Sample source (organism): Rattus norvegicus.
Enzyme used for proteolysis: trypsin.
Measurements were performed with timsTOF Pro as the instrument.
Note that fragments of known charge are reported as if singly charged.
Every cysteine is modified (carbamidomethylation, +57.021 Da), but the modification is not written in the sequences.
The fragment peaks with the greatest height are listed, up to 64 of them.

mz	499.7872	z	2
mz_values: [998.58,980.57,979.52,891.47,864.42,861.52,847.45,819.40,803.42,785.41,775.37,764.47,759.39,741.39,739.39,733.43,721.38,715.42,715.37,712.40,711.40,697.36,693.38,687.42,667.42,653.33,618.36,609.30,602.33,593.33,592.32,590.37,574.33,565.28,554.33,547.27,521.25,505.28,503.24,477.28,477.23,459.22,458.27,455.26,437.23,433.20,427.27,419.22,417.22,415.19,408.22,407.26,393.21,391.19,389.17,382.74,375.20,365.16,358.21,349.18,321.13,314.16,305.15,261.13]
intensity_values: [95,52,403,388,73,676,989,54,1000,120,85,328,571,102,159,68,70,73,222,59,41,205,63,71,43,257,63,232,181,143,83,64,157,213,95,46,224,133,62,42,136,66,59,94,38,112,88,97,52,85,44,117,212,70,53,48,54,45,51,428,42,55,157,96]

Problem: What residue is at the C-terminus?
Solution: It is lysine (K).

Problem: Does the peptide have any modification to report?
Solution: No, none to report.

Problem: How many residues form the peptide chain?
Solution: Residue count: 8.

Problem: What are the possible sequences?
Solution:
1. HPPLFFLK (confidence 90%)

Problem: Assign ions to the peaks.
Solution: 314.16 b3-H2O; 382.74 y6++; 407.26 y3; 554.33 y4; 592.32 b5; 667.42 y5; 711.40 a6; 721.38 b6-H2O; 739.39 b6; 764.47 y6; 861.52 y7; 998.58 parent

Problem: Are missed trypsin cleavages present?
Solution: No site was missed.

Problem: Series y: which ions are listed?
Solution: y3, y4, y5, y6 and y7.

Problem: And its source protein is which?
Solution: ATP-binding cassette, subfamily A (ABC1), member 8a (Abca8a, D3ZCF8), residues 438 to 445.

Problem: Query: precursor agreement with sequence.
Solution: Calculation gives m/z 499.7947, hence an error of -15.1 ppm.